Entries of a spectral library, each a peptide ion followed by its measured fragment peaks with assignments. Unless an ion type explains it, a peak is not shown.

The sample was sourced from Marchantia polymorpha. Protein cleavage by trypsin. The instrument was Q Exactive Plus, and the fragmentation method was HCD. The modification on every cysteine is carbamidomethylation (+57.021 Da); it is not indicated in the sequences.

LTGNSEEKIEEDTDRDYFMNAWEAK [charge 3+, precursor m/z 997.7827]
BEGIN PEAKS
#1 129.1022 <52> = y1-18
#2 130.0861 <21> = y1-17
#3 147.1125 <48> = y1
#4 159.0913 <58> = immonium W
#5 187.1437 <36> = a2
#6 200.1391 <16> = y2-18
#7 215.1388 <40> = b2
#8 218.1496 <100> = y2
#9 329.1815 <21> = y3-18
#10 347.1918 <27> = y3
#11 533.2712 <20> = y4
#12 715.8273 <28> = y11(2+)
#13 823.8649 <54> = y13(2+)
#14 859.4103 <16> = b8
#15 881.3781 <16> = y14(2+)
#16 926.4057 <77> = y23(3+)
#17 945.9033 <18> = y15(2+)
#18 960.0914 <73> = y24(3+)
#19 991.7852 <41> = parent-18(3+)
#20 992.1092 <87> = parent-17(3+)
#21 1010.4211 <36> = y16(2+)
#22 1066.9668 <37> = y17(2+)
#23 1131.0089 <33> = y18(2+)
#24 1194.5116 <16> = b20(2+)
#25 1195.5229 <31> = y19(2+)
#26 1230.0398 <37> = b21(2+)
#27 1260.0490 <23> = y20(2+)
#28 1303.5720 <26> = y21(2+)
#29 1323.0671 <18> = b22(2+)
#30 1387.5967 <24> = b23(2+)
#31 1389.1014 <44> = y23(2+)
END PEAKS
Probability correct: 0.99

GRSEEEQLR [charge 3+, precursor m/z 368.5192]
BEGIN PEAKS
#1 102.0553 <63> = immonium E
#2 112.0870 <9> = immonium R-17
#3 158.0924 <24> = y1-17
#4 175.1189 <100> = y1
#5 197.1032 <29> = b2-17
#6 214.1297 <26> = b2
#7 273.1663 <11> = a3
#8 288.2027 <54> = y2
#9 301.1615 <15> = b3
#10 399.2345 <30> = y3-17
#11 402.2100 <21> = a4
#12 412.1940 <8> = b4-18
#13 416.2612 <57> = y3
#14 430.2044 <47> = b4
#15 527.2937 <15> = y4-18
#16 531.2518 <15> = a5
#17 541.2358 <10> = b5-18
#18 545.3037 <25> = y4
#19 559.2466 <40> = b5
#20 688.2881 <9> = b6
END PEAKS
Probability correct: 0.99

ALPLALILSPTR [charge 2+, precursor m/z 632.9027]
BEGIN PEAKS
#1 157.1332 <32> = a2
#2 175.1183 <12> = y1
#3 183.1488 <60> = int. LP-28
#4 185.1280 <15> = b2
#5 201.1230 <6> = int. LS
#6 211.1437 <48> = int. LP
#7 282.1801 <71> = b3
#8 367.2694 <15> = a4
#9 373.2183 <20> = y3
#10 395.2639 <43> = b4
#11 438.3062 <6> = a5
#12 460.2502 <68> = y4
#13 466.3025 <15> = b5
#14 508.3480 <21> = int. PLALI
#15 540.8419 <48> = y10(2+)
#16 573.3339 <73> = y5
#17 579.3842 <20> = b6
#18 621.4283 <9> = int. PLALIL
#19 686.4173 <72> = y6
#20 692.4627 <8> = b7
#21 799.5012 <64> = y7
#22 870.5381 <100> = y8
#23 983.6211 <21> = y9
#24 1080.6760 <46> = y10
END PEAKS
Probability correct: 0.99

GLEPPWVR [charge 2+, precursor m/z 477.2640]
BEGIN PEAKS
#1 102.0552 <23> = immonium E
#2 143.1177 <98> = a2
#3 171.1124 <49> = b2
#4 175.1187 <34> = y1
#5 279.1625 <25> = y4(2+)
#6 327.6888 <73> = y5(2+)
#7 460.2652 <9> = y3
#8 557.3192 <40> = y4
#9 654.3702 <100> = y5
#10 765.3970 <8> = y6-18
#11 783.4133 <16> = y6
END PEAKS
Probability correct: 0.99

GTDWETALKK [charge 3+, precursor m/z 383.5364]
BEGIN PEAKS
#1 102.0551 <26> = immonium E
#2 129.1021 <100> = y1-18
#3 130.0864 <21> = y1-17
#4 131.0814 <64> = a2
#5 141.0658 <26> = b2-18
#6 147.1127 <35> = y1
#7 159.0763 <36> = b2
#8 159.0915 <30> = immonium W
#9 275.2071 <31> = y2
#10 336.2067 <17> = y6-18(2+)
#11 388.2916 <17> = y3
#12 438.2515 <18> = y7(2+)
#13 459.3294 <19> = y4
#14 560.3763 <37> = y5
#15 671.4087 <14> = y6-18
#16 689.4174 <60> = y6
END PEAKS
Probability correct: 0.99